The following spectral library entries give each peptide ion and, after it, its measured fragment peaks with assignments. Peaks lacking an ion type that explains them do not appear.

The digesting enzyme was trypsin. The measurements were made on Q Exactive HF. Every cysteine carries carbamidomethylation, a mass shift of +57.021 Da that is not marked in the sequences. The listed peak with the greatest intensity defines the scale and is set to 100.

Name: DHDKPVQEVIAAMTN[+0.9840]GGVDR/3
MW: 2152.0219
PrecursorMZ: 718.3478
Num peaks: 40
169.133 16 internal PV-CO
175.119 32 y1
185.129 9 internal IA
197.129 8 internal PV
200.139 8 internal VQ-CO
201.123 9 internal EV-CO
228.134 5 internal VQ
229.118 7 internal EV
253.093 31 b2
258.109 9 internal QE
325.188 5 internal PVQ
357.176 7 internal VQE
368.119 14 b3
446.235 10 y4
454.230 6 internal PVQE
466.217 8 b8-H2O++
466.713 10 b8-NH3++
475.222 37 b8++
496.212 8 b4
503.258 26 y5
515.752 11 b9-H2O++
516.249 14 b9-NH3++
524.757 48 b9++
572.292 6 b10-H2O++
572.792 7 b10-H2O++ M+1
581.298 28 b10++
616.817 20 b11++
692.337 10 b6
820.396 9 b7
903.403 13 y9-H2O
921.410 77 y9
949.435 20 b8
974.434 7 y10-H2O
992.447 100 y10
1048.506 24 b9
1087.520 6 y11-H2O
1105.531 56 y11
1161.581 9 b10
1204.593 10 y12
1232.622 8 b11
Est. probability: 0.90

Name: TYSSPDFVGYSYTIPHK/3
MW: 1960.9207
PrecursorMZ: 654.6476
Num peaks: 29
136.076 42 immonium Y
147.113 8 y1
185.092 2 internal SP
187.144 7 internal TI-CO
193.096 8 internal GY-CO
213.087 17 internal PD
215.139 4 internal TI
221.090 2 internal GY
235.120 19 internal PH
237.123 100 a2
265.118 18 b2
266.160 4 y2-H2O
284.172 8 y2
300.119 3 internal SPD
334.139 4 b3-H2O
352.151 4 b3
360.154 18 internal PDF
363.215 10 y3-H2O
381.224 67 y3
459.224 5 internal PDFV
494.307 5 y4
595.363 7 y5
651.270 4 b6
758.419 8 y6
780.322 4 b7-H2O
845.450 20 y7
1065.536 35 y9
1164.603 10 y10
1311.667 2 y11
Est. probability: 0.99

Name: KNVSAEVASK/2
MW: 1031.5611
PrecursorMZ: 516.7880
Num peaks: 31
72.081 3 immonium V
84.081 86 immonium K-NH3
101.108 12 a1
129.102 100 y1-H2O
130.087 10 y1-NH3
147.113 19 y1
171.113 2 internal VA
186.123 2 internal NV-CO
214.118 5 internal NV
216.134 6 y2-H2O
226.119 15 b2-NH3
234.145 24 y2
243.145 7 b2
305.182 14 y3
324.203 3 b3-H2O
325.186 5 b3-NH3
342.214 7 b3
387.188 5 internal VSAE
404.250 10 y4
500.278 2 b5
507.786 2 p-H2O++
508.276 23 p-NH3++
533.298 3 y5
604.332 10 y6
629.323 3 b6
691.363 33 y7
728.398 5 b7
790.433 27 y8
799.429 5 b8
887.444 2 y9-NH3
904.476 35 y9
Est. probability: 0.99